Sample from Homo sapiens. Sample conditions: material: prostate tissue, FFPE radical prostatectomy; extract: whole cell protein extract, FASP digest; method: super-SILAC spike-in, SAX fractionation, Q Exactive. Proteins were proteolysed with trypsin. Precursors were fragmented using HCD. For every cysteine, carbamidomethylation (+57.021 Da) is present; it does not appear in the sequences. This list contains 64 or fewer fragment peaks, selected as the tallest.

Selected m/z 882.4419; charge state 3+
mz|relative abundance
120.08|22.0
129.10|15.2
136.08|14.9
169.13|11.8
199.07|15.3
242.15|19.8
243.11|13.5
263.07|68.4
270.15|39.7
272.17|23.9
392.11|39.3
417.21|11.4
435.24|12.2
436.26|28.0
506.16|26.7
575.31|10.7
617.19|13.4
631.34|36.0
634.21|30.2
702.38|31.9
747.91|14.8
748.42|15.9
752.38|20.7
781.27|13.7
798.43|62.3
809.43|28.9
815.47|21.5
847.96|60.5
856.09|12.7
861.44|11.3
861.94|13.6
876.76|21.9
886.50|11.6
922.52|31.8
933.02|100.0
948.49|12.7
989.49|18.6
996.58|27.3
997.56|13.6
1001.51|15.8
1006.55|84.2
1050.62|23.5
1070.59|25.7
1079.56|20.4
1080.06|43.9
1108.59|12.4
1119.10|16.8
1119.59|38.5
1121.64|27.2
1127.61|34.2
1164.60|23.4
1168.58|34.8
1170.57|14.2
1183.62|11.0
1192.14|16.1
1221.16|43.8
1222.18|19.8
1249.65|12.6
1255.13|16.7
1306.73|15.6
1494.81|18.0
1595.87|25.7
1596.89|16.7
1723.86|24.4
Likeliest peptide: M(+15.99)DENQFVAVTSTNAAKIFNLYPR
Confidence in the match: 99%
Also possible: none
Mods: oxidation on M1; Calculated mass: 2644.2955 Da; Bond coverage: 16 of 22; Observed mass: 2644.304 Da
Peak assignments: y2 at 272.17, y3 at 435.24, y6 at 809.43, y7 at 922.52, y8 at 1050.62, y9 at 1121.64, y11 at 1306.73, y13 at 1494.81, y13(2+) at 747.91, y14 at 1595.87, y14(2+) at 798.43, y15(2+) at 847.96, y17(2+) at 933.02, y18(2+) at 1006.55, y19(2+) at 1070.59, y20(2+) at 1127.61, y22(2+) at 1249.65, b2 at 263.07, b3 at 392.11, b4 at 506.16, b5 at 634.21, b6 at 781.27, y18-H2O(2+) at 997.56, y20-NH3(2+) at 1119.10, y21-NH3(2+) at 1183.62, b2-CH4SO at 199.07, b5-NH3 at 617.19, parent-NH3(3+) at 876.76, int NQ at 243.11, imm F at 120.08, imm Y at 136.08, y13(2+)+i at 748.42